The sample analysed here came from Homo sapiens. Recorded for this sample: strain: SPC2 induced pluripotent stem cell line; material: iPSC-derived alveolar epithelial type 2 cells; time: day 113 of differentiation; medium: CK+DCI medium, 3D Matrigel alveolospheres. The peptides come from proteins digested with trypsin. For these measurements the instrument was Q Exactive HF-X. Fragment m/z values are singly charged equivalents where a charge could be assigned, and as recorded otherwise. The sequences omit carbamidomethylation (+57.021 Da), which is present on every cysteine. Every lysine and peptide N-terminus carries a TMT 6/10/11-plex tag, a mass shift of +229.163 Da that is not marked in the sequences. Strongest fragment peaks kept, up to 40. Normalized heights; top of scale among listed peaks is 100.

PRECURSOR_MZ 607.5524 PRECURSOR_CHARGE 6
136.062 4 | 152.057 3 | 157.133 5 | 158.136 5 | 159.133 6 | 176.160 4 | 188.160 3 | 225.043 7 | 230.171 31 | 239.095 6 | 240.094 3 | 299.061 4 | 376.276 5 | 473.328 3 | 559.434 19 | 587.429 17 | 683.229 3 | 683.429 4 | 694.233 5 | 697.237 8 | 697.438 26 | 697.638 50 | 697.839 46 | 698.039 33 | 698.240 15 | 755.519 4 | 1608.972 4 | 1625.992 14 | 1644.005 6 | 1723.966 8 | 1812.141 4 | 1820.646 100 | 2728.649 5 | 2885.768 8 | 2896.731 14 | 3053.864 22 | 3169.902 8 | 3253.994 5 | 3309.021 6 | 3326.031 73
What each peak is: 376.28 (y1); 2885.77 (y15); 3053.86 (y17); 587.43 (b1); 755.52 (b3); 559.43 (a1); 1820.65 (precursor^2); 230.17 (intact tag)
Match: KPAPEKKPAEKKPTTEEK
Certainty: 0.60
Next best: other, probability 0.40
Neutral mass: 3639.271 Da